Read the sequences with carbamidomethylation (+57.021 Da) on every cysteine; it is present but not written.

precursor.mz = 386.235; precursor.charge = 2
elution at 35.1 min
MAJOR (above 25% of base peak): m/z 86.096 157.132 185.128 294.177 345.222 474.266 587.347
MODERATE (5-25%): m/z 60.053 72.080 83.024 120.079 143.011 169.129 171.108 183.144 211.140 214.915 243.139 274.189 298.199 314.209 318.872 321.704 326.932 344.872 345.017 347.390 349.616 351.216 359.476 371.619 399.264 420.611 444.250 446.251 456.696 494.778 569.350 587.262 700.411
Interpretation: AIIEAVR [75%]
Measured neutral mass: 770.455 Da
Peak labels:
587.347  y(5)
157.132  a(2)
185.128  b(2)
86.096  imm(L/I)
474.266  y(4)
294.177  y(5)++
345.222  y(3)
72.080  imm(V)
569.350  y(5)-H2O
274.189  y(2)

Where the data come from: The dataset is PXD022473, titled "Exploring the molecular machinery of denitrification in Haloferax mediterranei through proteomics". The sample derives from Haloferax mediterranei ATCC 33500. Digestion: trypsin. Frag. method: CID.